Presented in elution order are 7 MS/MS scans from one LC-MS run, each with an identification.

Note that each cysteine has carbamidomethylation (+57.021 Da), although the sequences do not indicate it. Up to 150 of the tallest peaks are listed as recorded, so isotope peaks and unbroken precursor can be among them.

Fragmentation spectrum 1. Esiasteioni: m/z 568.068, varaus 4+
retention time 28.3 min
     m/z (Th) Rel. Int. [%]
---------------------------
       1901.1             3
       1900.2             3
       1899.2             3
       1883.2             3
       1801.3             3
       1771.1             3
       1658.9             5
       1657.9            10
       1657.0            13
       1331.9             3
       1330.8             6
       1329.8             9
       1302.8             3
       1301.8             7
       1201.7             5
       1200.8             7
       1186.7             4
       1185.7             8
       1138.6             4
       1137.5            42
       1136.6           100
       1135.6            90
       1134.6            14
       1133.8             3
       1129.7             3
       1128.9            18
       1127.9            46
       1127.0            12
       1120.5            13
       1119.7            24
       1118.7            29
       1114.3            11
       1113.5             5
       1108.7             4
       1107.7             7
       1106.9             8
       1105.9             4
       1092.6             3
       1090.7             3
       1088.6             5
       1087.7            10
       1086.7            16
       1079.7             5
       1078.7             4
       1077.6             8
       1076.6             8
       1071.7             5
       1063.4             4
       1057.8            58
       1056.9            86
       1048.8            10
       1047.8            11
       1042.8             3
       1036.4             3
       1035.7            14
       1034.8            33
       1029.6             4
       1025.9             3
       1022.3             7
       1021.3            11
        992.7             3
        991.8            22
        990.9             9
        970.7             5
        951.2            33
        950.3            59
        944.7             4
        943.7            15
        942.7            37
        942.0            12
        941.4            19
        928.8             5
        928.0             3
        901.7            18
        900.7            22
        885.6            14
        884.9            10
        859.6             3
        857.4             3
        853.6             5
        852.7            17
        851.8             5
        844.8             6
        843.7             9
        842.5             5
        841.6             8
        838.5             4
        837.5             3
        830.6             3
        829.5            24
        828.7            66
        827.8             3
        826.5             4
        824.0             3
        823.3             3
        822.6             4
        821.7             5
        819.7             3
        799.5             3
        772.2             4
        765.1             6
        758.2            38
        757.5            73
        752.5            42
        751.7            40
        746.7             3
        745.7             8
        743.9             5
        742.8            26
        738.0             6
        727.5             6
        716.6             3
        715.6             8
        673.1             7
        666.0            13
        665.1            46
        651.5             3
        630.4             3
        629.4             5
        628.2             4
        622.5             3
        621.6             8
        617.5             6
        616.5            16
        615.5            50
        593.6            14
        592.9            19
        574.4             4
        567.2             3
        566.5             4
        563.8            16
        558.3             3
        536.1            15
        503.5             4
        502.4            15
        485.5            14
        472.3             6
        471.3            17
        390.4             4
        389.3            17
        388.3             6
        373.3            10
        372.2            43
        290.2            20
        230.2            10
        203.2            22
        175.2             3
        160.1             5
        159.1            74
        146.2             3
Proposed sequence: KGSVIIEPTSGNTGIGLASVAAAR
Confidence: probable
Close rivals: -
Calculated monoisotopic mass: 2268.2438 Da
Peak identities: y1 at 175.2 | y3^2 at 159.1 | y4 at 388.3 | y6 at 574.4 | y12 at 1086.7 | y13 at 1200.8 | y14^2 at 629.4 | y15^2 at 673.1 | y17^2 at 772.2 | y22^2 at 1042.8 | b4 at 372.2 | b5 at 485.5 | b7 at 727.5 | b20^2 or y20-NH3^2 at 941.4 | precursor-H2O^4 at 563.8 | b4 M+1 at 373.3 | y12 M+1 at 1087.7 | y13 M+1 at 1201.7

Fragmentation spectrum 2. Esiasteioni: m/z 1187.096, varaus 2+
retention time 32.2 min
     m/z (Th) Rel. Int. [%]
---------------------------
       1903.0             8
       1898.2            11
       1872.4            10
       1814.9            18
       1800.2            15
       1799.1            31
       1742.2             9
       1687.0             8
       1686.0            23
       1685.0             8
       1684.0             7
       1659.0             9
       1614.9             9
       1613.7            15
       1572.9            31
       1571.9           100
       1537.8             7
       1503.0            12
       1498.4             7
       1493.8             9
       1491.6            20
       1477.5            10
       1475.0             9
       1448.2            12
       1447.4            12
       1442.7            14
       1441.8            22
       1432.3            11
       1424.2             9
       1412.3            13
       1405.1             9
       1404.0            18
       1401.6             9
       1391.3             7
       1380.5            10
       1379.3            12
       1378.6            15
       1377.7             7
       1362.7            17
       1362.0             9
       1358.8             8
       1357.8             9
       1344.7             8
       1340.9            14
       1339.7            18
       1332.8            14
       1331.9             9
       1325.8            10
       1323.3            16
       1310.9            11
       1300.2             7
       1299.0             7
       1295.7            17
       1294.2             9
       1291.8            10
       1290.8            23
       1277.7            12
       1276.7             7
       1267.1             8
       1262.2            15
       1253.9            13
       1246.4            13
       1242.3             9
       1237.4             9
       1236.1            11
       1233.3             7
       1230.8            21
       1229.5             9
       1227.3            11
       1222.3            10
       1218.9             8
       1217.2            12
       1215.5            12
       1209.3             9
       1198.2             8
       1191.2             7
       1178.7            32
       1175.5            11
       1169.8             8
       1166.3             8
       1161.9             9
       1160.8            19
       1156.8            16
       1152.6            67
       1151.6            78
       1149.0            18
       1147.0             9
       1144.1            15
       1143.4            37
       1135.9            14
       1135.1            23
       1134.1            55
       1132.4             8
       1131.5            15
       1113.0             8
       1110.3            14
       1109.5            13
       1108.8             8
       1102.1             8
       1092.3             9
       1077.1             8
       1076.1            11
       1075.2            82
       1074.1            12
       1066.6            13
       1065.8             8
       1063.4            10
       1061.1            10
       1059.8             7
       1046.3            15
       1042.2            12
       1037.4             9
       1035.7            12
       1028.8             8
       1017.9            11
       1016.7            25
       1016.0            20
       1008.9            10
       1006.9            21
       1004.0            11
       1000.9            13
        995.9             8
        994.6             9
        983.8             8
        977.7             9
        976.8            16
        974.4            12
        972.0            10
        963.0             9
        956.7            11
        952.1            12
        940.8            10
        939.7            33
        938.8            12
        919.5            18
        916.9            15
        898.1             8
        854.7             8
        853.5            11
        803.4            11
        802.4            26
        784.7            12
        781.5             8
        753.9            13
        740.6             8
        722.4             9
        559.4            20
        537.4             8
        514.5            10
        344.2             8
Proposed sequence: SHHNVGGLPEDVDFELIEPLR
Confidence: secure
Close rivals: -
Calculated monoisotopic mass: 2372.1761 Da
Peak identities: y4 at 514.5 | y6 at 740.6 | y8 at 1016.7 | y10 at 1230.8 | y13 at 1571.9 | y14 at 1685.0 | y16 at 1799.1 | y17 at 1898.2 | y19^2 at 1075.2 | b8 at 802.4 | b13 at 1357.8 | b3-H2O at 344.2 | b13-H2O at 1339.7 | b8 M+1 at 803.4 | b13 M+1 at 1358.8 | y13 M+1 at 1572.9 | y16 M+1 at 1800.2

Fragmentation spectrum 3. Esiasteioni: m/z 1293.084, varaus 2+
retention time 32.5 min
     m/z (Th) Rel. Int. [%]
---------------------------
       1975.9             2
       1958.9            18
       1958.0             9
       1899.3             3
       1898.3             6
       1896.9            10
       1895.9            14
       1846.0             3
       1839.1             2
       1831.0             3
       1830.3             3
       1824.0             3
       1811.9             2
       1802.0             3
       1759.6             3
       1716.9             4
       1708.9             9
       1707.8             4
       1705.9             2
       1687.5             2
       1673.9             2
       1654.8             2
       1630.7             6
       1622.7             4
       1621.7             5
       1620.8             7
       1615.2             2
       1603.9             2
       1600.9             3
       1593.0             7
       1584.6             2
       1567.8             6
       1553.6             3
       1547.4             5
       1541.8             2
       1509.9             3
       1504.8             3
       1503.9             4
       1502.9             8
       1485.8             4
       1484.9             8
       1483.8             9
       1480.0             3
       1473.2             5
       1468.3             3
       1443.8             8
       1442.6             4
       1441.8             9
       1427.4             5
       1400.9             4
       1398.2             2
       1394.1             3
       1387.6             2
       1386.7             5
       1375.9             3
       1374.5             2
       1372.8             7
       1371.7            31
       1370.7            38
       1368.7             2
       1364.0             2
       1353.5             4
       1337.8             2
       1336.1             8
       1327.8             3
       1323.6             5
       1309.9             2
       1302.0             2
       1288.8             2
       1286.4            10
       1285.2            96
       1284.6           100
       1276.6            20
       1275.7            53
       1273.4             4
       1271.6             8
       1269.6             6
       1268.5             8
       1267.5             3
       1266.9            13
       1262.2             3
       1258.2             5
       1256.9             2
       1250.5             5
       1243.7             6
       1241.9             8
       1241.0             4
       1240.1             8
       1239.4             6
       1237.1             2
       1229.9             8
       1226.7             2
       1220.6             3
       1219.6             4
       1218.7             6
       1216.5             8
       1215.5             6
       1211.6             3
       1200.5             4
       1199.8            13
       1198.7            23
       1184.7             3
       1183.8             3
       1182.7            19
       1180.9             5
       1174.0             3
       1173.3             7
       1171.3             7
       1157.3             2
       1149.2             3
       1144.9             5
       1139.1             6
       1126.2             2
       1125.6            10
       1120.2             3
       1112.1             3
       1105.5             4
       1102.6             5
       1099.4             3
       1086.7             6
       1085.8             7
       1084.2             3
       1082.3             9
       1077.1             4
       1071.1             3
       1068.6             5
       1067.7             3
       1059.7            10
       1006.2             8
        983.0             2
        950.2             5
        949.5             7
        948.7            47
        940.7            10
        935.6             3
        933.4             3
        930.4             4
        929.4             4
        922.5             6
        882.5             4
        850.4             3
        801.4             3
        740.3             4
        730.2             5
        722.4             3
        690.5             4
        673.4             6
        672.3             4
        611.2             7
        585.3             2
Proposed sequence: QLGFEDGMSHISTGGGASLEFMEGK
Confidence: secure
Close rivals: -
Calculated monoisotopic mass: 2584.1574 Da
Peak identities: y6 at 740.3 | y10 at 1068.6 | y11 at 1125.6 | y12 at 1182.7 | y14 at 1370.7 | y15 at 1483.8 | y16 at 1620.8 | y17 at 1707.8 | y19 at 1895.9 | y19^2 at 948.7 | y20^2 at 1006.2 | b10 at 1102.6 | b11 at 1215.5 | y6-H2O at 722.4 | y8-H2O at 922.5 | b6-H2O at 672.3 | b6-NH3 at 673.4 | b11-NH3 at 1198.7 | b13-NH3 at 1386.7 | b14-NH3 at 1443.8 | b20-NH3 at 1958.0 | a8 at 850.4 | y12 M+1 at 1183.8 | b11-NH3 M+1 at 1199.8 | y14 M+1 at 1371.7 | b13-NH3 M+1 at 1387.6 | y15 M+1 at 1484.9 | y16 M+1 at 1621.7 | y19 M+1 at 1896.9

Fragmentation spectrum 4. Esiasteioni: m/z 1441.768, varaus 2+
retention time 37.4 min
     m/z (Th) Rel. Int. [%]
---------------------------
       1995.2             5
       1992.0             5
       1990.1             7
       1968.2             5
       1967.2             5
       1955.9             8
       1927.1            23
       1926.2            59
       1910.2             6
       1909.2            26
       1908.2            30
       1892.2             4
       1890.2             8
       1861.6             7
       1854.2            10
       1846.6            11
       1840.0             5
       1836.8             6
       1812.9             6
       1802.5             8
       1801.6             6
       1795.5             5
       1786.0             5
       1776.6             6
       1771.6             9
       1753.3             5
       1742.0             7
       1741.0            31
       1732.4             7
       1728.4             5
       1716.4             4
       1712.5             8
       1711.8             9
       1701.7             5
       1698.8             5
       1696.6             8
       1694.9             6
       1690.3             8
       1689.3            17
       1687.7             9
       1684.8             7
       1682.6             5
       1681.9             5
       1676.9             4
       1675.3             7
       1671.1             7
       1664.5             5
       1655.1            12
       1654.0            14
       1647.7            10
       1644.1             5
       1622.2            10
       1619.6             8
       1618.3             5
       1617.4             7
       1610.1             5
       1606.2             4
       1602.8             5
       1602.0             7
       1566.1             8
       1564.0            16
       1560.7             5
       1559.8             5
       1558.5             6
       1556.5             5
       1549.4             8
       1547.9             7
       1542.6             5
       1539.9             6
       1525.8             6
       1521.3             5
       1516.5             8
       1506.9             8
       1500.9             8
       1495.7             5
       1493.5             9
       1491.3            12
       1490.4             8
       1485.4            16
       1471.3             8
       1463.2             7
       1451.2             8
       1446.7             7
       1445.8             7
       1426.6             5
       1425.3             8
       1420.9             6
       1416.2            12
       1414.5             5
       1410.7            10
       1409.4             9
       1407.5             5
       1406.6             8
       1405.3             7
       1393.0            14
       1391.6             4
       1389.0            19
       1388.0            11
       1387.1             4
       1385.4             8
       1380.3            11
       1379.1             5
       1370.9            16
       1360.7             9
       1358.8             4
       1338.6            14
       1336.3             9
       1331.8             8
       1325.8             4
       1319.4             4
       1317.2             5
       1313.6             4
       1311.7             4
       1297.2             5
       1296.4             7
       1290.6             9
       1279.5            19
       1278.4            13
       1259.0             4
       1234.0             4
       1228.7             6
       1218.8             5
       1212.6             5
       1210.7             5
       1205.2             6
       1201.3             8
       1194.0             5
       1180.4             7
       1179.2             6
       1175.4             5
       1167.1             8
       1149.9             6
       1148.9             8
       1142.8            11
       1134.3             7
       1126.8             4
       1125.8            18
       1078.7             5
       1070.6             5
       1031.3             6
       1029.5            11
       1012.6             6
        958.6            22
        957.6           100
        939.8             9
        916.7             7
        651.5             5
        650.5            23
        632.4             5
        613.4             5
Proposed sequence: AFNVGAENIIISNTPIGTIPPIPENYK
Confidence: probable
Close rivals: -
Calculated monoisotopic mass: 2881.5226 Da
Peak identities: y5 at 650.5 | y8 at 957.6 | y11 at 1228.7 | y15 at 1654.0 | y16 at 1741.0 | y17 at 1854.2 | y18 at 1967.2 | y26^2 at 1406.6 | b9 at 916.7 | b11 at 1142.8 | b19 at 1926.2 | y5-H2O at 632.4 | y11-H2O at 1210.7 | y13-H2O at 1420.9 | b10-NH3 at 1012.6 | b11-NH3 at 1125.8 | b13-H2O at 1325.8 | b17-NH3 at 1694.9 | b19-H2O at 1908.2 | a20 at 1995.2 | y5 M+1 at 651.5 | y8 M+1 at 958.6 | b11-NH3 M+1 at 1126.8 | y16 M+1 at 1742.0 | b19-H2O M+1 at 1909.2 | b19 M+1 at 1927.1 | y18 M+1 at 1968.2

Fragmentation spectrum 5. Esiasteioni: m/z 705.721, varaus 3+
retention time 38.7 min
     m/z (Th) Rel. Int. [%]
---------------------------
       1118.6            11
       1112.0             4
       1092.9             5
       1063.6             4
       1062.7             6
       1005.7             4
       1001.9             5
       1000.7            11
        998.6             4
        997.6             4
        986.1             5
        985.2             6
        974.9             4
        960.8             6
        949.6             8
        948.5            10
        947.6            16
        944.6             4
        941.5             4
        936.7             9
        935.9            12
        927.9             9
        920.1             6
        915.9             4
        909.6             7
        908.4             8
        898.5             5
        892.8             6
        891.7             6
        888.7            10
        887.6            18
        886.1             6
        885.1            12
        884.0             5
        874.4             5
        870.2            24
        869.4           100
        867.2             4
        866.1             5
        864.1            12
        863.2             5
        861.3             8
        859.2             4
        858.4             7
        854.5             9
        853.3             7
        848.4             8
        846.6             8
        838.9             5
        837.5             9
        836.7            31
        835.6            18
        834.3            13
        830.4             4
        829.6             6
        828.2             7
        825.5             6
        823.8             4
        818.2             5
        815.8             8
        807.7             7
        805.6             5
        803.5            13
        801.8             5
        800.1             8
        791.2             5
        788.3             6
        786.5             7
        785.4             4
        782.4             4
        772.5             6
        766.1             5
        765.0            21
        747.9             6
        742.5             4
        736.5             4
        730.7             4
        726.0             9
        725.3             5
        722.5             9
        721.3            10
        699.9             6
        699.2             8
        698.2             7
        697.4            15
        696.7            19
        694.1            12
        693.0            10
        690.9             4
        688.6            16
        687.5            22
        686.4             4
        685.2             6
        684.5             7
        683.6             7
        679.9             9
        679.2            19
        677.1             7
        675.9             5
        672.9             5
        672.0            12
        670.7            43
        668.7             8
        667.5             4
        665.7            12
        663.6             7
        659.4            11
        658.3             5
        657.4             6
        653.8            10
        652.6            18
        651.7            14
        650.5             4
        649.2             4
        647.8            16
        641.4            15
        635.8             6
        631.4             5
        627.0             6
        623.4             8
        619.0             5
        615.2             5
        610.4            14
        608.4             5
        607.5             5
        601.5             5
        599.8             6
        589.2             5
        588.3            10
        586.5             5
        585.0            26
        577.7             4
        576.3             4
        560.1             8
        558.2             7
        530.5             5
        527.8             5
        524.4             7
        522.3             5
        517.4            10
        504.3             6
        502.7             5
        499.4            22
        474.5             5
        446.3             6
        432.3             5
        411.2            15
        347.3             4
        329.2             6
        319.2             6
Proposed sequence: MIYDVVILGGGPAGLAAAVEAK
Confidence: secure
Close rivals: -
Calculated monoisotopic mass: 2114.1446 Da
Peak identities: y3 at 347.3 | y4 at 446.3 | y5 at 517.4 | y6 at 588.3 | y7 at 659.4 | y8 at 772.5 | y9 at 829.6 | y11 at 997.6 | y14^2 at 585.0 | y19^2 at 854.5 | y20^2 at 935.9 | b6 at 721.3 | b7 at 834.3 | b8 at 947.6 | b11 at 1118.6 | b17^2 at 800.1 | b18^2 at 835.6 | b19^2 at 885.1 | y11^2 or y5-H2O at 499.4 | y15^2 or y7-H2O at 641.4 | y9 M+1 at 830.4 | b8 M+1 at 948.5

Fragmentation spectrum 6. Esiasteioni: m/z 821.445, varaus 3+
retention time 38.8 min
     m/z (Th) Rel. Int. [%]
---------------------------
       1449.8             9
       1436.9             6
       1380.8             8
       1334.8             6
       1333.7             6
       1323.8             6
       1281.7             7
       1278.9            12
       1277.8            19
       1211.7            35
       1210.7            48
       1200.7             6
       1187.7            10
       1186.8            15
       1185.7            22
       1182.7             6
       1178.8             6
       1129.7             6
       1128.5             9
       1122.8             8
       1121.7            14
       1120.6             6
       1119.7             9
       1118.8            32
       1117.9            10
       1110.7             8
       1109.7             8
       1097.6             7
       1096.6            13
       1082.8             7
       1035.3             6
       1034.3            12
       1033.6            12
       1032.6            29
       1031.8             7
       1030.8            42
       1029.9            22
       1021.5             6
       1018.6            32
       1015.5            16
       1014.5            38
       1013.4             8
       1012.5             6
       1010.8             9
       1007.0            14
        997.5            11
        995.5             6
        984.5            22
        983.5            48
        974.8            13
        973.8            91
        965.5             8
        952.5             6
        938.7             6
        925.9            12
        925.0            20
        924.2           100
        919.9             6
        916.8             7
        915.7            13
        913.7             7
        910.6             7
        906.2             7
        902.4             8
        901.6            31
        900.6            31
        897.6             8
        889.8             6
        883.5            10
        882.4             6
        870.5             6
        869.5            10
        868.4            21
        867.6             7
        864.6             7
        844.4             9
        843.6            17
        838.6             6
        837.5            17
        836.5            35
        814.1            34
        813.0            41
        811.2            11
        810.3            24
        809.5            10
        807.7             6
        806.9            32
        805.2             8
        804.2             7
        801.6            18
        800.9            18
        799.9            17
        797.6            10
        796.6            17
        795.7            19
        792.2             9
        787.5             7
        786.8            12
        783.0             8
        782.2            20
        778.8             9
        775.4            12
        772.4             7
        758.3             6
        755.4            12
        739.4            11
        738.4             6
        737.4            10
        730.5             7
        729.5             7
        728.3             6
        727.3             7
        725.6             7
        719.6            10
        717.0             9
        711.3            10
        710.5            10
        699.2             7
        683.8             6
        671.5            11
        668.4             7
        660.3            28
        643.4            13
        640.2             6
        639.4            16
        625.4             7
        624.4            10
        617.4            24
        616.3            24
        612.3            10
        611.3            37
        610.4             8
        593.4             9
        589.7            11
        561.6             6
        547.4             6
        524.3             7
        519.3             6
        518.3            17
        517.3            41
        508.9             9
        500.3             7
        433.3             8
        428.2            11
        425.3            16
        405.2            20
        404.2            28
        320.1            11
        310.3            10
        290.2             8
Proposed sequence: VQAEPVLVDGLGVGDIGNIVLNDR
Confidence: secure
Close rivals: -
Calculated monoisotopic mass: 2461.3177 Da
Peak identities: y2 at 290.2 | y3 at 404.2 | y4 at 517.3 | y5 at 616.3 | y6 at 729.5 | y7 at 843.6 | y8 at 900.6 | y11 at 1185.7 | y11^2 at 593.4 | y13^2 at 671.5 | y18^2 at 919.9 | y21^2 at 1082.8 | b4 at 428.2 | b6 at 624.4 | b7 at 737.4 | b8 at 836.5 | b11 at 1121.7 | b12 at 1178.8 | b13 at 1277.8 | b13^2 at 639.4 | b14 at 1334.8 | b15 at 1449.8 | b15^2 at 725.6 | b16^2 at 782.2 | b18^2 at 867.6 | b19^2 at 924.2 | b20^2 at 973.8 | y4-NH3 at 500.3 | y8-NH3 at 883.5 | y13-H2O at 1323.8 | b17-H2O^2 at 801.6 | y4 M+1 at 518.3 | b7 M+1 at 738.4 | b8 M+1 at 837.5 | y7 M+1 at 844.4 | b11 M+1 at 1122.8 | y11 M+1 at 1186.8 | b13 M+1 at 1278.9

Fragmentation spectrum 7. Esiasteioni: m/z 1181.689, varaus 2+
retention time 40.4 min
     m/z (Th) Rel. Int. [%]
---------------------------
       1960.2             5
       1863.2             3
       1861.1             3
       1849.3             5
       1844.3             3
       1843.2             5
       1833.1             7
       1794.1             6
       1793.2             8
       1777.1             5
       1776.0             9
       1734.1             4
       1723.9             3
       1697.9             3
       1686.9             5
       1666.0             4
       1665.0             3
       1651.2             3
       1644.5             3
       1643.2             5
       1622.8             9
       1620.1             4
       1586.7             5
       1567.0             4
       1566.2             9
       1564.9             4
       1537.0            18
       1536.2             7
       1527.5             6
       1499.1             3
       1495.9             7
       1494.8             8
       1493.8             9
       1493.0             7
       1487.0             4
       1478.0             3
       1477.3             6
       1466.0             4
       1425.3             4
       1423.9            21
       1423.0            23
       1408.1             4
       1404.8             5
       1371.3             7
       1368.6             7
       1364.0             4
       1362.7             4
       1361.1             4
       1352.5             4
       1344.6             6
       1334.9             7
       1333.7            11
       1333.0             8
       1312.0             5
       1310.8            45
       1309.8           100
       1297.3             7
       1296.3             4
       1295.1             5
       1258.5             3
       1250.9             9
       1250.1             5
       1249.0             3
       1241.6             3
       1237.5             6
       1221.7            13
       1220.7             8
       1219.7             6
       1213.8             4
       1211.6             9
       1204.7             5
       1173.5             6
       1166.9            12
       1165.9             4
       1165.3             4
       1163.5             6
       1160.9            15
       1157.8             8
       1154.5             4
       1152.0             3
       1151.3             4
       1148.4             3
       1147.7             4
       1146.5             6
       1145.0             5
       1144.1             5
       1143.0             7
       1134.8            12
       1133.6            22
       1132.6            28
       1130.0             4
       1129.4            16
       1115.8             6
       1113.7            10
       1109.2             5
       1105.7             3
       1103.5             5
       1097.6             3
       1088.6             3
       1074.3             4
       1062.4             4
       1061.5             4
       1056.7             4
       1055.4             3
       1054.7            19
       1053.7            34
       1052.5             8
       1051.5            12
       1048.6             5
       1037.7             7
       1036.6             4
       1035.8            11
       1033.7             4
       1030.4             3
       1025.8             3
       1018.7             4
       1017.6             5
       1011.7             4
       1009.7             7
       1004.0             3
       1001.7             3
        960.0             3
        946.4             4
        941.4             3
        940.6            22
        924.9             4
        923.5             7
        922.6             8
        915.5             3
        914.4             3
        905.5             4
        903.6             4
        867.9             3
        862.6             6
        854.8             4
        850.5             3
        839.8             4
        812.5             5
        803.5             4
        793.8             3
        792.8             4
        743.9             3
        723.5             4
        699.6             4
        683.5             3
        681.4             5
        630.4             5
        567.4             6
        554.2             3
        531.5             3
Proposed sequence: KITNIQELLPVLEQIVQQGAK
Confidence: probable
Close rivals: -
Calculated monoisotopic mass: 2361.3631 Da
Peak identities: y5 at 531.5 | y6 at 630.4 | y10 at 1113.7 | y12 at 1309.8 | y13 at 1423.0 | y15 at 1665.0 | y16 at 1793.2 | b8 at 940.6 | b9 at 1053.7 | b17 at 1960.2 | y16-NH3 at 1776.0 | b6-NH3 at 681.4 | b8-H2O at 922.6 | b10-H2O at 1132.6 | b9-H2O or b18-H2O^2 at 1035.8 | b8 M+1 at 941.4 | b9 M+1 at 1054.7 | b10-H2O M+1 at 1133.6 | y12 M+1 at 1310.8 | y13 M+1 at 1423.9 | y15 M+1 at 1666.0 | y16-NH3 M+1 at 1777.1 | y16 M+1 at 1794.1

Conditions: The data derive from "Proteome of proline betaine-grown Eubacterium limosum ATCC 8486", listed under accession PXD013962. This sample is of Eubacterium limosum origin. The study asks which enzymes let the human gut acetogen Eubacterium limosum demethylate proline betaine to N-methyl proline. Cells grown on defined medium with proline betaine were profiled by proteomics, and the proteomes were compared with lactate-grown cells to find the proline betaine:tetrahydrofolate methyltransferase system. Anaerobic cultures harvested at OD600 0.45; cryogrinding, RIPA and urea/thiourea lysis, TCA precipitation, trypsin digestion; 2D LC (high-pH C18, 8 fractions, then low-pH C18) on Orbitrap Fusion with CID/ETD ion-trap MS2. Experimental condition: strain: ATCC 8486; material: cells; medium: defined medium with 50 mM proline betaine; treatment: growth substrate proline betaine. Enzyme: trypsin. The spectra were recorded on Orbitrap Fusion. Fragment tolerance: 0.5 m/z.